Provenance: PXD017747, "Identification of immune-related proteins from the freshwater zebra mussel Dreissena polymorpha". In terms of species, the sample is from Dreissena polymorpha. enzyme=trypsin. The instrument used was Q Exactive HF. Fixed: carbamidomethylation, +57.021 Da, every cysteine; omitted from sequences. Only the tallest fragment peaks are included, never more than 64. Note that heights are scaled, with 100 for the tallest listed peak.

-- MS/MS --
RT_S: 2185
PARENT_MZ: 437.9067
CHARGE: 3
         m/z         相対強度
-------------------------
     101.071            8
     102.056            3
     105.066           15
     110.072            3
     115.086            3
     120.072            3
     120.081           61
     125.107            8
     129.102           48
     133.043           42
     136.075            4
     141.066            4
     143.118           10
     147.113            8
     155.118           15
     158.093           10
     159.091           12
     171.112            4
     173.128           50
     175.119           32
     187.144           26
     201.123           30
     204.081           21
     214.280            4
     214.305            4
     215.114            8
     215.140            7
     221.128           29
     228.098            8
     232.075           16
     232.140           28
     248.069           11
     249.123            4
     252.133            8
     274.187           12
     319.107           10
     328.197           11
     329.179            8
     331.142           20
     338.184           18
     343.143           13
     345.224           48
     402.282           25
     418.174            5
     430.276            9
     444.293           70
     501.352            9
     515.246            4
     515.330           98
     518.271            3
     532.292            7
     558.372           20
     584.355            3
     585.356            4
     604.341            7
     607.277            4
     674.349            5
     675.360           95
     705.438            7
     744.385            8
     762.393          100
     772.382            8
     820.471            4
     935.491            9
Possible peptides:
1. TFKDDFGVVRK - 99%
Molecular formula: C60H94N16O17
Calculated mass: 1310.6983 Da
Precursor neutral mass: 1310.698 Da
Order not shown by the fragments: T1-F2, V9-R10
Explained peaks: 120.081 -> F immonium | 129.102 -> y1-H2O | 221.128 -> a2 | 402.282 -> y3 | 558.372 -> y5 | 935.491 -> y8 | 501.352 -> y4 | 147.113 -> y1 | 705.438 -> y6 | 532.292 -> y9^2 | 820.471 -> y7 | 249.123 -> b2 | 607.277 -> b5
Probably co-isolated: LSCAVIGR [z=2] - 175.119 -> y1 | 201.123 -> b2 | 232.140 -> y2 | 345.224 -> y3 | 444.293 -> y4 | 515.330 -> y5 | 675.360 -> y6 | 762.393 -> y7